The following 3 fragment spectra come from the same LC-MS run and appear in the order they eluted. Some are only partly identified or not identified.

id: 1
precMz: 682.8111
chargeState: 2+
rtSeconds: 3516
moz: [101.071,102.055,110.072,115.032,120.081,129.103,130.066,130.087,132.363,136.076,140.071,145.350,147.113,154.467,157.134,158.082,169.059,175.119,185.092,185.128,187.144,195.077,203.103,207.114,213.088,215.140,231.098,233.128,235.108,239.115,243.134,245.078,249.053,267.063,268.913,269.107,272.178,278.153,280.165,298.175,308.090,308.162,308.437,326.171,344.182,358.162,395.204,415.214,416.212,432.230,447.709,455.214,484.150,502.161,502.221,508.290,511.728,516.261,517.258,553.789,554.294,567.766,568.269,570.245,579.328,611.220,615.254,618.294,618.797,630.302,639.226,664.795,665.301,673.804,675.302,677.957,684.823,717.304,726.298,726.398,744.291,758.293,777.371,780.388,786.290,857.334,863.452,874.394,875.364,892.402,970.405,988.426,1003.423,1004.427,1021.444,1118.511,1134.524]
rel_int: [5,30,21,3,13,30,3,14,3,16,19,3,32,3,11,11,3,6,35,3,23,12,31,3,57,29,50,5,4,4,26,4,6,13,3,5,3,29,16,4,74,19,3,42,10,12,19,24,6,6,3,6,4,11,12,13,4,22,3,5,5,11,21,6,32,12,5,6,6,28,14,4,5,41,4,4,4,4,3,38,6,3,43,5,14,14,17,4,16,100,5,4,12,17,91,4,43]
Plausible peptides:
- C[Pyro-carbamidomethyl]DKDHFAIYGR 0.40
Measured neutral mass: 1363.608 Da
Peaks accounted for: 673.804 -> prec-H2O++; 726.398 -> y6+; 579.328 -> y5+; 110.072 -> immonium H; 395.204 -> y3+; 863.452 -> y7+; 136.076 -> immonium Y; 639.226 -> b5+; 857.334 -> b7+; 786.290 -> b6+; 120.081 -> immonium F; 508.290 -> y4+; 502.161 -> b4+; 432.230 -> y7++; 175.119 -> y1+; 554.294 -> y9++ iso1; 970.405 -> b8+; 553.789 -> y9++; 484.150 -> b4-H2O+; 758.293 -> a6+

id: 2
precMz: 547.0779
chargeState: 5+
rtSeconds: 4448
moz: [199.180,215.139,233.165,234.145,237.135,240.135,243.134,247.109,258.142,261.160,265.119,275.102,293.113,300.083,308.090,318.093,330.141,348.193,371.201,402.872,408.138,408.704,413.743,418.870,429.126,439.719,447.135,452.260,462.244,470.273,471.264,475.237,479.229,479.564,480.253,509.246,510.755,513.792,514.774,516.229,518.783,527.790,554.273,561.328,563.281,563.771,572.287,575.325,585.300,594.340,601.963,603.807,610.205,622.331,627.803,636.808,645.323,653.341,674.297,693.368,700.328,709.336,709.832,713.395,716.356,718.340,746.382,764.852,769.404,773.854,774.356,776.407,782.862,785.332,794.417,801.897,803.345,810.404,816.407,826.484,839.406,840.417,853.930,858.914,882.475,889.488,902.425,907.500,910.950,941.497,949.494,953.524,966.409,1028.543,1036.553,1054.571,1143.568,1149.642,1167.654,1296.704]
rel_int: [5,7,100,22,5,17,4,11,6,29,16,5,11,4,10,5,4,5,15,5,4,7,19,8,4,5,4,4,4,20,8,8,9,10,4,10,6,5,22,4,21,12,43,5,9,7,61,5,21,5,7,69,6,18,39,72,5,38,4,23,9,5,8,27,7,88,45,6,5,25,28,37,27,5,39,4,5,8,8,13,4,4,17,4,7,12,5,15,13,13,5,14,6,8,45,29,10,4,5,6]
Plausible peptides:
- FISGLNHLATLEYEDSDIKDVHSK 0.75
Measured neutral mass: 2730.353 Da
Peaks accounted for: 233.165 -> a2+; 718.340 -> y12++; 636.808 -> y11++; 572.287 -> y10++; 1036.553 -> b10-H2O+; 627.803 -> y11-H2O++; 261.160 -> b2+; 1054.571 -> b10+; 774.356 -> y13-NH3++; 782.862 -> y13++; 713.395 -> y6+; 773.854 -> y13-H2O++; 234.145 -> y2+; 514.774 -> y9++; 585.300 -> y5+; 518.783 -> b10-H2O++; 470.273 -> y4+; 413.743 -> y7++; 265.119 -> int EY-CO; 371.201 -> y3+; 953.524 -> b9+; 941.497 -> y8+; 826.484 -> y7+; 527.790 -> b10++; 293.113 -> int EY; 1143.568 -> y10+; 479.564 -> y12+++ iso1; 479.229 -> y12+++; 563.281 -> y10-H2O++; 1028.543 -> y9+; 709.832 -> y12-NH3++; 563.771 -> y10-NH3++; 716.356 -> b19+++; 215.139 -> int TL; 1296.704 -> b12+; 348.193 -> b3+; 318.093 -> int DSD; 575.325 -> b11-H2O++; 709.336 -> y12-H2O++; 275.102 -> int EY-H2O; 1167.654 -> b11+; 769.404 -> b7+; 237.135 -> int VH; 300.083 -> int DSD-H2O; 1149.642 -> b11-H2O+; 447.135 -> int EDSD; 408.138 -> int YED; 839.406 -> y14++; 452.260 -> y4-H2O+; 243.134 -> int LE

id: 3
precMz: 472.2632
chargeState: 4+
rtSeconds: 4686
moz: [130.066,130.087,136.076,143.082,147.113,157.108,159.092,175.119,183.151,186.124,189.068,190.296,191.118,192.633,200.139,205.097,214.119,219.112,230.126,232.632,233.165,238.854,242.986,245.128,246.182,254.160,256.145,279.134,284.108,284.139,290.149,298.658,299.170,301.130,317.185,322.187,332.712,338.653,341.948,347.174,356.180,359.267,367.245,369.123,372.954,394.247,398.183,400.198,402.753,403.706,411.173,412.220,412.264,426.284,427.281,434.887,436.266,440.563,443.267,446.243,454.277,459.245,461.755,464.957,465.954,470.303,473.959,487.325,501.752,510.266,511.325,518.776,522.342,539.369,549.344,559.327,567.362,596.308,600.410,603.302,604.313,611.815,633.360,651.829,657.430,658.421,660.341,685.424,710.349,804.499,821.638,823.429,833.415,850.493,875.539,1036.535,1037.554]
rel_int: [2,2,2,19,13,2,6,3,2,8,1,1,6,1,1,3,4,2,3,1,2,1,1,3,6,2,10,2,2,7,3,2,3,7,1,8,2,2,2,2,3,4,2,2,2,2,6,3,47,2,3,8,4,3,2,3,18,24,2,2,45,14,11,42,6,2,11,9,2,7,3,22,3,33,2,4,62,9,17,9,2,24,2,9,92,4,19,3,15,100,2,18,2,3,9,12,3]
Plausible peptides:
- RPLSLPWNVLNHHFR 0.99
Formula: C88H132N28O19; Precursor error: +0.7 ppm; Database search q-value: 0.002; Measured neutral mass: 1885.024 Da
Peaks accounted for: 567.362 -> b5+; 454.277 -> b4+; 539.369 -> a5+; 440.563 -> y10+++; 611.815 -> y9++; 518.776 -> y8++; 660.341 -> y10++; 436.266 -> b4-H2O+; 823.429 -> y6+; 710.349 -> y5+; 459.245 -> y3+; 1036.535 -> y8+; 461.755 -> y7++; 596.308 -> y4+; 603.302 -> y9-NH3++; 651.829 -> y10-NH3++; 322.187 -> y2+; 412.220 -> y6++; 510.266 -> y8-NH3++; 398.183 -> int PWN; 159.092 -> immonium W; 426.284 -> a4+; 230.126 -> y3++; 400.198 -> int WNV; 175.119 -> y1+; 850.493 -> b7+; 298.658 -> y4++; 367.245 -> b3+; 549.344 -> b5-H2O+; 254.160 -> b2+; 403.706 -> y6-NH3++; 332.712 -> b6++; 157.108 -> y1-H2O+

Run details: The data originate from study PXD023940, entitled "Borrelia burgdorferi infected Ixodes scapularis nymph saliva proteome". The study identifies saliva proteins secreted by Ixodes scapularis nymph ticks, uninfected or infected with Borrelia burgdorferi, to find candidates linked to Lyme disease transmission. Saliva was collected non-invasively from unfed nymphs, from nymphs fed on rabbits every 12 h through 72 h, and from replete-fed nymphs. Each time point was analysed by LC-MS/MS in triplicate. Recorded for this sample: organism: Ixodes scapularis; material: saliva. Protease for the digest: trypsin. Tandem mass spectra were obtained on Q Exactive.